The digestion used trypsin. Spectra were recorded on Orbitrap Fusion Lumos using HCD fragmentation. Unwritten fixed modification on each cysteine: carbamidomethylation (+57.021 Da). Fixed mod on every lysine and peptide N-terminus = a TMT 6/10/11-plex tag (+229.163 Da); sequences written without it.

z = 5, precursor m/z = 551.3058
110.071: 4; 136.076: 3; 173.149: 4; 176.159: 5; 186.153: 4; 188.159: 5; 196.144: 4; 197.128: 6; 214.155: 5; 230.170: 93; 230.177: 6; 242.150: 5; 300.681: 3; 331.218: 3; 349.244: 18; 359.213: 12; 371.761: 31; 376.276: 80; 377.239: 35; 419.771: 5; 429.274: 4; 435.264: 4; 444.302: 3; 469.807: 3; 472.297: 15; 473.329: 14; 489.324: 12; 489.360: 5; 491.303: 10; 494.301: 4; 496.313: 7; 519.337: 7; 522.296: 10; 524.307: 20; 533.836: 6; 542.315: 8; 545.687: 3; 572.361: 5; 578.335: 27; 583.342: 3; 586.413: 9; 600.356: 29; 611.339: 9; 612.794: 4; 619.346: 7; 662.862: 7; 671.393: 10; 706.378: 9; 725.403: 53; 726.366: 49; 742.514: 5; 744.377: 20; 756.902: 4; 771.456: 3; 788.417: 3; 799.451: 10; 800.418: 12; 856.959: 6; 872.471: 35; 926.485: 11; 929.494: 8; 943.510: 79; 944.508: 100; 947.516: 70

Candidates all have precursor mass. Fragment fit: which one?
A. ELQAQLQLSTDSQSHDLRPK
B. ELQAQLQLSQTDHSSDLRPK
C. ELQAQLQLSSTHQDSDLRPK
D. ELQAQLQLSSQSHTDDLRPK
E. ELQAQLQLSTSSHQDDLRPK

E; ELQAQLQLSTSSHQDDLRPK.

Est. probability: 98%
Peak assignments:
110.071: imm. H
230.170: whole tag
331.218: a1
359.213: b1
371.761: y4^2
376.276: y1
429.274: y5^2
444.302: a2
472.297: b2
473.329: y2
572.361: a3
600.356: b3
619.346: y8^2
662.862: y9^2
671.393: b4
706.378: y10^2
742.514: y4
756.902: y11^2
771.456: a5
799.451: b5
800.418: y12^2
856.959: y13^2